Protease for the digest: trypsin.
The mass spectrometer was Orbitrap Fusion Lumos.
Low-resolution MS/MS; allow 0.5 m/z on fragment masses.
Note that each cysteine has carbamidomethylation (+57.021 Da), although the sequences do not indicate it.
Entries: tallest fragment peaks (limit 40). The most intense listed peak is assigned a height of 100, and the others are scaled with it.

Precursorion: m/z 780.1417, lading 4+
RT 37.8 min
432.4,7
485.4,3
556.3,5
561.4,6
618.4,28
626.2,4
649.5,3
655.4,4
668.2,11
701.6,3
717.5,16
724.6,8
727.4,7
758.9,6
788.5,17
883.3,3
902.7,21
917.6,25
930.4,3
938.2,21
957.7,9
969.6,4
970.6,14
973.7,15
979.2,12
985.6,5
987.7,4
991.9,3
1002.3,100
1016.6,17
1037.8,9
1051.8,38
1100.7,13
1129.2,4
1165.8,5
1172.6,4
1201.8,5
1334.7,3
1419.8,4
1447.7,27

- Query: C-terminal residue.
  Arginine (R)

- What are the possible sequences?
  {"RGMPGIDLEMPHIPGSDAAGVVEAVGEGVTR": "firm, 99%"}

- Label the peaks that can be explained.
  432.4 (y4), 561.4 (y5), 618.4 (y6), 717.5 (y7), 788.5 (y8), 917.6 (y9), 1016.6 (y10), 1172.6 (y12), 758.9 (y16^2+), 727.4 (b7), 969.6 (b9), 485.4 (b9^2+), 1100.7 (b10), 1334.7 (b12), 668.2 (b12^2+), 1447.7 (b13), 724.6 (b13^2+), 902.7 (b17^2+), 938.2 (b18^2+), 973.7 (b19^2+), 1002.3 (b20^2+), 1051.8 (b21^2+), 1165.8 (b23^2+), 1419.8 (a13)

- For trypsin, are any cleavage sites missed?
  Missed cleavage count: 1; located after R1.

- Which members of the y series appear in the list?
  y4, y5, y6, y7, y8, y9, y10, y12 and y16.

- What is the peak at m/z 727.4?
  m/z 727.4 represents b7, namely the first 7 residues (RGMPGID), charge 1+.